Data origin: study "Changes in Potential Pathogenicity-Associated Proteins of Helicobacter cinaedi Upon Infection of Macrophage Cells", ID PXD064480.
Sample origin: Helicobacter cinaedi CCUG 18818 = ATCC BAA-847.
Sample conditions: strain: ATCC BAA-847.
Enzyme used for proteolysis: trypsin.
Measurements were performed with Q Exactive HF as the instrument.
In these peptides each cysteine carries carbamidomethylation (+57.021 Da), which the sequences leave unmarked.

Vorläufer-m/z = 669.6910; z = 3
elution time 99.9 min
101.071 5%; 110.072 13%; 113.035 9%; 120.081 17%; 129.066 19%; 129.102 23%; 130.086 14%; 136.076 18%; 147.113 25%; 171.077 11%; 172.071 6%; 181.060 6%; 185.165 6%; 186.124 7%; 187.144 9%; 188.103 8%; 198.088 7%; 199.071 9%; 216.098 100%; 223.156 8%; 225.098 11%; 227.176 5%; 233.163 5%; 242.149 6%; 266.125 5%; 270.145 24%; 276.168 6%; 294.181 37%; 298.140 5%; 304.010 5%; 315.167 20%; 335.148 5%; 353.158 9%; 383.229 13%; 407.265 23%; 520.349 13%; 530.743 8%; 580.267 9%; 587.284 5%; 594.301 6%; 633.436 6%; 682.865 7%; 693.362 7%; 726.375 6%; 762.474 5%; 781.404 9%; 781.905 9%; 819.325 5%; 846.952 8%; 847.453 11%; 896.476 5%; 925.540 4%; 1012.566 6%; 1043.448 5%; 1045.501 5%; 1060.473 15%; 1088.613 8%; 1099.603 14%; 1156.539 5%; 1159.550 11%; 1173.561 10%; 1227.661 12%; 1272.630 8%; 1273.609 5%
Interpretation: TNVLQSHQSSYEIILFK (0.99)
Modifications: none
Elemental formula: C91H143N23O28
Monoisotopic mass: 2006.0473 Da
Share of listed intensity explained: 66%
Backbone bonds with an ion: 14 of 16
Protein match: Heat shock transcriptional regulator (hspR, A0AAI8MLS6)
Residues: 102-118
Protein's organism: Helicobacter cinaedi
Observed mass: 2006.051 Da
Interpreted peaks:
- 101.071: imm. Q
- 110.072: imm. H
- 120.081: imm. F
- 129.102: y1-H2O
- 130.086: y1-NH3
- 136.076: imm. Y
- 147.113: y1
- 188.103: a2
- 198.088: b2-H2O
- 199.071: b2-NH3
- 216.098: b2
- 225.098: int SH
- 227.176: int II
- 242.149: int LQ
- 266.125: int HQ
- 276.168: y2-H2O
- 294.181: y2
- 298.140: b3-NH3
- 315.167: b3
- 335.148: int QSH-H2O
- 353.158: int QSH
- 407.265: y3
- 520.349: y4
- 633.436: y5
- 682.865: y11++
- 726.375: y12++
- 762.474: y6
- 781.404: y13-H2O++
- 781.905: y13-H2O++ M+1
- 846.952: y14++
- 847.453: y14++ M+1
- 925.540: y7
- 1012.566: y8
- 1099.603: y9
- 1227.661: y10